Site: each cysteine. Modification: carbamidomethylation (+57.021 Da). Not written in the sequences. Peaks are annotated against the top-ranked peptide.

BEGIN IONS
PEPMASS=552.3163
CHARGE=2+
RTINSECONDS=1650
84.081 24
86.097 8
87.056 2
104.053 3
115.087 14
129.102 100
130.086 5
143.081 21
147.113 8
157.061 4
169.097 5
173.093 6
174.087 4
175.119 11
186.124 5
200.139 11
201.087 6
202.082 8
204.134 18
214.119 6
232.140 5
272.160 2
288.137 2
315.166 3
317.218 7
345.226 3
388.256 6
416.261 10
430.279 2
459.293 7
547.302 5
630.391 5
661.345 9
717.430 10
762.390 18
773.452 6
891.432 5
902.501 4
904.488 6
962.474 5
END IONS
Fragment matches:
ion	m/z
immonium K-NH3	84.081
immonium L/I	86.097
immonium N	87.056
immonium M	104.053
y1-H2O	129.102
y1-NH3	130.086
y1	147.113
y2-H2O	186.124
b2	200.139
y2	204.134
internal SLA	272.160
internal NSL	315.166
y3	317.218
y4	388.256
y5	459.293
y8	773.452
y9	904.488
Candidate: AKMNSLAALGK, 99%
Molecular formula: C47H86N14O14S | Theoretical neutral mass: 1102.6169 Da | Intensity explained: 57% | Bond coverage: 7 of 10 | Observed mass: 1102.618 Da
Probably co-isolated: AAAETNMALGR [z=2] - b2 143.081, y1 175.119, b3 214.119, y2 232.140, y3 345.226, y4 416.261, y5 547.302, y6 661.345, y7 762.390, y8 891.432, y9 962.474

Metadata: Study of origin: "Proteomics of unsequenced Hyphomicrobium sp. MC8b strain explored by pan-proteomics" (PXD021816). The sample originates from Hyphomicrobium sp. MC8b. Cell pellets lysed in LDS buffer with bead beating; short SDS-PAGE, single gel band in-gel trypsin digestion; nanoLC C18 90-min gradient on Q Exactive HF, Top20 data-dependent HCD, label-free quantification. Protease for the digest: trypsin. Run on Q Exactive HF.